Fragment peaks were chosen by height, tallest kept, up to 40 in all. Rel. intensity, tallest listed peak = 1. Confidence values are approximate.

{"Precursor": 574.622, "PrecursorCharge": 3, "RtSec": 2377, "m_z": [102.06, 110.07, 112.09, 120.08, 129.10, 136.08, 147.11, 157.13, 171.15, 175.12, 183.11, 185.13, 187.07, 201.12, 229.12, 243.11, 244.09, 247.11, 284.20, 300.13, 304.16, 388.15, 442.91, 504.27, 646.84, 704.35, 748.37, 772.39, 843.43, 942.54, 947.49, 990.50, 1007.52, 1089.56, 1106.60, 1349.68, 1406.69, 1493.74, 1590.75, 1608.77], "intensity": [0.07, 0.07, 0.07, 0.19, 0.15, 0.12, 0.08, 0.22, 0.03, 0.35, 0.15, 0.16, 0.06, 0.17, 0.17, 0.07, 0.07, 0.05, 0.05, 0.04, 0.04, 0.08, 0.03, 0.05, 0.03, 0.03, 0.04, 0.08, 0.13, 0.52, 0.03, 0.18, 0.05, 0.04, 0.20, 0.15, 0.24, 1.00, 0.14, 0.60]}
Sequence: IDSGGGEVFASEEIRR
Est. probability: 99%
Calculated monoisotopic mass: 1720.8380 Da
Cleavages seen: 8 of 15
Neutral mass: 1720.844 Da
Residues whose order the peaks leave open: G6-E7, F9-R15
Fragment ions:
102.06	imm E
112.09	imm R-NH3
120.08	imm F
175.12	y1+
187.07	internal GE
201.12	a2+
229.12	b2+
244.09	internal GGE
504.27	y8++
646.84	y11++
772.39	y6-NH3+
843.43	y7-NH3+
990.50	y8-NH3+
1007.52	y8+
1089.56	y9-NH3+
1106.60	y9+
1349.68	y12+
1406.69	y13+
1493.74	y14+
1590.75	y15-H2O+
1608.77	y15+

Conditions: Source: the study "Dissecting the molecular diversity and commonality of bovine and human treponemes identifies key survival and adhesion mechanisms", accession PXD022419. Conditions of this sample: material: cell pellet. The proteins were cleaved with trypsin. Tandem mass spectra were obtained on Q Exactive.